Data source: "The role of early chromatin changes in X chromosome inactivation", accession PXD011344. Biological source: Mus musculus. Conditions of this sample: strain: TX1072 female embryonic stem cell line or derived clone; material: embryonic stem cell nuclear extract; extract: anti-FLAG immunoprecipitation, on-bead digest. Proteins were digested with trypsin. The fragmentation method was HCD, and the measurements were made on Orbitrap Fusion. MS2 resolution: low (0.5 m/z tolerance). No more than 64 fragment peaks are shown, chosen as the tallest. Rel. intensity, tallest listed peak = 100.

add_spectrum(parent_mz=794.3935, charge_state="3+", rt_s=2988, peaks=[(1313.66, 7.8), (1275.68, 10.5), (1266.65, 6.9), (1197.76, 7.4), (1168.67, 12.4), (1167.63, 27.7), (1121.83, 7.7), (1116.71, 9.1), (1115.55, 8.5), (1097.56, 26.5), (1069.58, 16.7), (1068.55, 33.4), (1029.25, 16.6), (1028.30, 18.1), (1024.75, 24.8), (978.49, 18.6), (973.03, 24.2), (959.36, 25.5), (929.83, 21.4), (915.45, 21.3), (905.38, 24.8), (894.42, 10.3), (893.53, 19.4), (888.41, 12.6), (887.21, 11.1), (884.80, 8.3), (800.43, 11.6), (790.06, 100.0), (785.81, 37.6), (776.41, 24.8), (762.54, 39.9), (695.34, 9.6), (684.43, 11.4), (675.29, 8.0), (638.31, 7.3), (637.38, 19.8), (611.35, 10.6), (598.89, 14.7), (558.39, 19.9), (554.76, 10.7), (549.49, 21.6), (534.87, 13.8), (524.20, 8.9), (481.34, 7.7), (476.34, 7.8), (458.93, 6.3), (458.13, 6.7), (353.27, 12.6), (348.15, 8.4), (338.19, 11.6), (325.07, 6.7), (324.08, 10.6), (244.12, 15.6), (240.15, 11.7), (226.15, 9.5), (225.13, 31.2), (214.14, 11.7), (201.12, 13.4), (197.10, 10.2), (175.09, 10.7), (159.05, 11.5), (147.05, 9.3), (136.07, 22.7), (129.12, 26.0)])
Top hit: SHLDAIYDVTVVYEGNEKGSGK
Estimated confidence: confident
Not ruled out: -
Modified residues: none
Error: +1.7 ppm
Intensity explained: 46%
From protein: 1-acyl-sn-glycerol-3-phosphate acyltransferase epsilon (Agpat5, Q9D1E8)
Position in protein: 220-241
Taxon: Mus musculus
Precursor neutral mass: 2380.159 Da
Residues the ladder does not order: S1-H2, D4-A5, G15-E17, G19-G21
Annotation: 129.12 [y1-H2O] | 136.07 [imm Y] | 147.05 [y1] | 197.10 [a2] | 225.13 [b2] | 338.19 [b3] | 348.15 [y4] | 476.34 [y5] | 524.20 [b5] | 534.87 [y10^2] | 558.39 [b10^2] | 598.89 [b11-H2O^2] | 637.38 [b6] | 638.31 [b6 isotope] | 675.29 [y13-H2O^2] | 684.43 [y13^2] | 776.41 [y8] | 800.43 [b7] | 888.41 [y9-NH3] | 905.38 [y9] | 915.45 [b8] | 929.83 [y17^2] | 1068.55 [y10] | 1069.58 [y10 isotope] | 1097.56 [b10-H2O] | 1115.55 [b10] | 1167.63 [y11] | 1168.67 [y11 isotope] | 1266.65 [y12] | 1313.66 [b12]